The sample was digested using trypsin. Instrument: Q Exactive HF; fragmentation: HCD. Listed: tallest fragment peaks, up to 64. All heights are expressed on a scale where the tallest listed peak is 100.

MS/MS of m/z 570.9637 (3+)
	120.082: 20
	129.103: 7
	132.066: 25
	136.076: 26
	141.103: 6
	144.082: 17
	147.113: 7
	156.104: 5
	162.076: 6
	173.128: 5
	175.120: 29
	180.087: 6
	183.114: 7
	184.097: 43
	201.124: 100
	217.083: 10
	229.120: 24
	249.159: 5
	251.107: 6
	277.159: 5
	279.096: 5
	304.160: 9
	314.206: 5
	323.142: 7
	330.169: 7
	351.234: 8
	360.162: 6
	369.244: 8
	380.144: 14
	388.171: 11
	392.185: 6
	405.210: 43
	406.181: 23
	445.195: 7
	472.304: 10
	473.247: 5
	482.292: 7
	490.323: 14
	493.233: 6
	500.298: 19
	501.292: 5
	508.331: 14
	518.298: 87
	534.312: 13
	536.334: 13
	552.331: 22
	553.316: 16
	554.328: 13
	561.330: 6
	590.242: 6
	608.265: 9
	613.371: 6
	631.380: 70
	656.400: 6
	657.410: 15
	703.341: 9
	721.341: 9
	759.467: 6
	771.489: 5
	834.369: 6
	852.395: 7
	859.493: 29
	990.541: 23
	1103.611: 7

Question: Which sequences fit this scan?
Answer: {"DLTDYLMK(succ)ILTER": 0.90}

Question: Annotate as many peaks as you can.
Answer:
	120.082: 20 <unassigned>
	129.103: 7 <unassigned>
	132.066: 25 <unassigned>
	136.076: 26 <immonium Y>
	141.103: 6 <unassigned>
	144.082: 17 <unassigned>
	147.113: 7 <unassigned>
	156.104: 5 <unassigned>
	162.076: 6 <unassigned>
	173.128: 5 <unassigned>
	175.120: 29 <y1+>
	180.087: 6 <unassigned>
	183.114: 7 <unassigned>
	184.097: 43 <unassigned>
	201.124: 100 <a2+>
	217.083: 10 <internal TD>
	229.120: 24 <b2+>
	249.159: 5 <unassigned>
	251.107: 6 <unassigned>
	277.159: 5 <unassigned>
	279.096: 5 <unassigned>
	304.160: 9 <y2+>
	314.206: 5 <unassigned>
	323.142: 7 <unassigned>
	330.169: 7 <b3+>
	351.234: 8 <unassigned>
	360.162: 6 <internal MK(succ)>
	369.244: 8 <unassigned>
	380.144: 14 <unassigned>
	388.171: 11 <unassigned>
	392.185: 6 <internal DYL>
	405.210: 43 <y3+>
	406.181: 23 <unassigned>
	445.195: 7 <b4+>
	472.304: 10 <unassigned>
	473.247: 5 <internal LMK(succ)>
	482.292: 7 <unassigned>
	490.323: 14 <unassigned>
	493.233: 6 <internal LTDY>
	500.298: 19 <unassigned>
	501.292: 5 <unassigned>
	508.331: 14 <unassigned>
	518.298: 87 <y4+>
	534.312: 13 <unassigned>
	536.334: 13 <unassigned>
	552.331: 22 <unassigned>
	553.316: 16 <unassigned>
	554.328: 13 <unassigned>
	561.330: 6 <unassigned>
	590.242: 6 <b5-H2O+>
	608.265: 9 <b5+>
	613.371: 6 <y5-H2O+>
	631.380: 70 <y5+>
	656.400: 6 <unassigned>
	657.410: 15 <unassigned>
	703.341: 9 <b6-H2O+>
	721.341: 9 <b6+>
	759.467: 6 <unassigned>
	771.489: 5 <unassigned>
	834.369: 6 <b7-H2O+>
	852.395: 7 <b7+>
	859.493: 29 <y6+>
	990.541: 23 <y7+>
	1103.611: 7 <y8+>

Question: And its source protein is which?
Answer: Actin, cytoplasmic 2 (ACTG1, P63261), residues 184 to 196; it is shared, with other genes numbering 6.

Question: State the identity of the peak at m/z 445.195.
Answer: The identity of the m/z 445.195 peak is b4+: the first 4 residues (DLTD), charge 1+.

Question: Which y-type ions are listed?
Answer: y1, y2, y3, y4, y5, y6, y7 and y8.

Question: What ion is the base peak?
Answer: The peak at m/z 201.124 belongs to a2+, i.e. the first 2 residues (DL), charge 1+, minus CO.